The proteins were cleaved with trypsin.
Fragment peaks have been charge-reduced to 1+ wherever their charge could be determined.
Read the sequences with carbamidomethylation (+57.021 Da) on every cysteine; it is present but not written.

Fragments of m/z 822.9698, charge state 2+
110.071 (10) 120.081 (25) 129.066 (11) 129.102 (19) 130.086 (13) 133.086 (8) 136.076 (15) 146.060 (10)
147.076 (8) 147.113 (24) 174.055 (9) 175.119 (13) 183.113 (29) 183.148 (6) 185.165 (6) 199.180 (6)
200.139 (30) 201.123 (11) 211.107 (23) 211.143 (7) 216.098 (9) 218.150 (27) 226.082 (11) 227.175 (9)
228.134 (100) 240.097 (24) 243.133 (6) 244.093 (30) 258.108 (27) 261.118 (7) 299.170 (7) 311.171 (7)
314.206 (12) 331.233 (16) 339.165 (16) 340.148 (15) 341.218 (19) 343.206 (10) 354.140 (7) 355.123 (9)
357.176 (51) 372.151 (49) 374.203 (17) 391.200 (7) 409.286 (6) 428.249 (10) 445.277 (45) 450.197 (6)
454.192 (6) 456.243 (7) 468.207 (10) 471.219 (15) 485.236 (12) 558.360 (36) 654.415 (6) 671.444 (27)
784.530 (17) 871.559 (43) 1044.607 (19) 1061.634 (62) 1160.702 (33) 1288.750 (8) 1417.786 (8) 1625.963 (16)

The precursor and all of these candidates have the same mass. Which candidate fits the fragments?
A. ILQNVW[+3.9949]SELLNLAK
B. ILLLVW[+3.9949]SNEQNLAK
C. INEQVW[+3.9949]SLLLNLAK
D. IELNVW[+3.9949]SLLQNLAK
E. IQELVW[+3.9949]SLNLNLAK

It is C, INEQVW[+3.9949]SLLLNLAK.

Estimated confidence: 90%
Fragment assignments:
* 129.102 = y1-H2O
* 130.086 = y1-NH3
* 147.113 = y1
* 199.180 = int. LL-CO
* 200.139 = a2
* 201.123 = y2-NH3
* 211.107 = b2-NH3
* 216.098 = int. NE-CO
* 218.150 = y2
* 226.082 = int. NE-H2O
* 227.175 = int. LL
* 228.134 = b2
* 240.097 = int. EQ-H2O
* 244.093 = int. NE
* 258.108 = int. EQ
* 299.170 = int. NLA
* 314.206 = y3-NH3
* 331.233 = y3
* 339.165 = b3-H2O
* 340.148 = b3-NH3
* 341.218 = int. LLN
* 354.140 = int. NEQ-H2O
* 357.176 = b3
* 372.151 = int. NEQ
* 391.200 = int. W[+3.9949]SL
* 428.249 = y4-NH3
* 445.277 = y4
* 468.207 = b4-NH3
* 471.219 = int. NEQV
* 485.236 = b4
* 558.360 = y5
* 654.415 = y6-NH3
* 671.444 = y6
* 784.530 = y7
* 871.559 = y8
* 1044.607 = y9-NH3
* 1061.634 = y9
* 1160.702 = y10
* 1288.750 = y11